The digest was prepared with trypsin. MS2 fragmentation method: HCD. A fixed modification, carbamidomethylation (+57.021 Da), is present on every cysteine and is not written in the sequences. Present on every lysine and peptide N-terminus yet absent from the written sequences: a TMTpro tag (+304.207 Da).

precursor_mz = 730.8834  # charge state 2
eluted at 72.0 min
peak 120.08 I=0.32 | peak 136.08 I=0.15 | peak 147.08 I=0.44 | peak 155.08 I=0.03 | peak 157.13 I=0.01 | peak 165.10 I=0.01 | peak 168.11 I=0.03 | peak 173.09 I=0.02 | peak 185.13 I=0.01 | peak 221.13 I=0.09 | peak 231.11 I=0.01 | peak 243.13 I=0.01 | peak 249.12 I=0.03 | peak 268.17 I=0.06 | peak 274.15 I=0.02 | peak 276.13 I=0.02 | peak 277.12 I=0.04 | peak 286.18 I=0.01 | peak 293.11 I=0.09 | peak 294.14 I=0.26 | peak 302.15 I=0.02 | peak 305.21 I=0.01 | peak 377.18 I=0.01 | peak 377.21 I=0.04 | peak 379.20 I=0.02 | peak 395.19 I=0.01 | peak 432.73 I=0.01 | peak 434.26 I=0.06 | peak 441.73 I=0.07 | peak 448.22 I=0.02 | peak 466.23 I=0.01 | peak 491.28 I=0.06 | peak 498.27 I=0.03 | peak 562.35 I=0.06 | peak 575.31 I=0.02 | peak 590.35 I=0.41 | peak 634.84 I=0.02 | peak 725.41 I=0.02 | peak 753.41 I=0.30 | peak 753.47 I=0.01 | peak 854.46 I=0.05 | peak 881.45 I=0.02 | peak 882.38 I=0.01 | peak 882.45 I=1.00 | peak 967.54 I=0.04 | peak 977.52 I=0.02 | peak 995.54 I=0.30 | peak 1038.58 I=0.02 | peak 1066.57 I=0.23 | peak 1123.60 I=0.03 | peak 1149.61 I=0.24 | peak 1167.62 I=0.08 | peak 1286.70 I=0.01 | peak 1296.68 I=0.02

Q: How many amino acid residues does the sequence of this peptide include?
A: It has 10 residues.

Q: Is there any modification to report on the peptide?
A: No, there is none to report.

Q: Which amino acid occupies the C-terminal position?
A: Glutamine (Q).

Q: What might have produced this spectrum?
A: EGVYELATFQ (confidence 99%)

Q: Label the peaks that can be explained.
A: 147.08 (y1); 294.14 (y2); 395.19 (y3); 466.23 (y4); 434.26 (b1); 491.28 (b2); 590.35 (b3); 753.41 (b4); 882.45 (b5); 995.54 (b6); 1066.57 (b7); 1167.62 (b8); 276.13 (y2-H2O); 277.12 (y2-NH3); 377.18 (y3-H2O); 448.22 (y4-H2O); 977.52 (b6-H2O); 1149.61 (b8-H2O); 1296.68 (b9-H2O); 562.35 (a3); 725.41 (a4); 854.46 (a5); 967.54 (a6); 1038.58 (a7); 155.08 (int(AT-H2O)); 157.13 (int(LA-CO)); 173.09 (int(AT)); 185.13 (int(LA)); 221.13 (int(TF-CO)); 231.11 (int(TF-H2O)); 243.13 (int(EL)); 249.12 (int(TF)); 268.17 (int(LAT-H2O)); 286.18 (int(LAT)); 293.11 (int(YE)); 120.08 (immonium F); 136.08 (immonium Y); 305.21 (whole tag)

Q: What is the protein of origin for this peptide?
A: Protein NipSnap homolog 3B (Nipsnap3b, Q9CQE1), residues 143 to 152.

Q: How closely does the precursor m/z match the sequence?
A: Calc. m/z 730.8833, error +0.2 ppm.

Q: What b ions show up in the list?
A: b1, b2, b3, b4, b5, b6, b7 and b8.